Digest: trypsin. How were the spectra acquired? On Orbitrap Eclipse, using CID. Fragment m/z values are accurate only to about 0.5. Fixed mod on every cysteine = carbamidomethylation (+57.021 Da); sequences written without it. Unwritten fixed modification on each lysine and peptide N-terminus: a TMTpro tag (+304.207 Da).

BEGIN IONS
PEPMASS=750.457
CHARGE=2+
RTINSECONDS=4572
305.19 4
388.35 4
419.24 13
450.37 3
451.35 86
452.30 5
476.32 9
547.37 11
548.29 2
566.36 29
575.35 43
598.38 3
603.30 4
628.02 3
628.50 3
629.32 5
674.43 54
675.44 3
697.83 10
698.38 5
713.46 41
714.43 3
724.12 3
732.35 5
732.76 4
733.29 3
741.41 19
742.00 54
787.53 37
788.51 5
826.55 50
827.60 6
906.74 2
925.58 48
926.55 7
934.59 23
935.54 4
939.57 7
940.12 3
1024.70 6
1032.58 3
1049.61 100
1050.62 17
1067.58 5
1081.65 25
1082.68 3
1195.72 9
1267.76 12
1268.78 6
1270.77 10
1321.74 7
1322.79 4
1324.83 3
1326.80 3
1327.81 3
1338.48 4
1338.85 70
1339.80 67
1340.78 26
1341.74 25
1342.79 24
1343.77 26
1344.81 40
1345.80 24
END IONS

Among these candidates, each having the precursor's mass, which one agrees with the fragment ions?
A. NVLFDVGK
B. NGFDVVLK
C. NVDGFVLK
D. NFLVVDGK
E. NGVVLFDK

Answer: E
Tally of matched b and y ions: 4 for A, 6 for B, 4 for C, 6 for D and 14 for E.

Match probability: 0.99
Peak labels:
y1 451.35
y2 566.36
y3 713.46
y4 826.55
y5 925.58
y6 1024.70
y7 1081.65
b1 419.24
b2 476.32
b3 575.35
b4 674.43
b5 787.53
b6 934.59
b7 1049.61
b7-NH3 1032.58
a3 547.37
parent-H2O^2 741.41
y1+i 452.30
b4+i 675.44
y3+i 714.43
b5+i 788.51
y4+i 827.60
y5+i 926.55
b6+i 935.54
b7+i 1050.62
y7+i 1082.68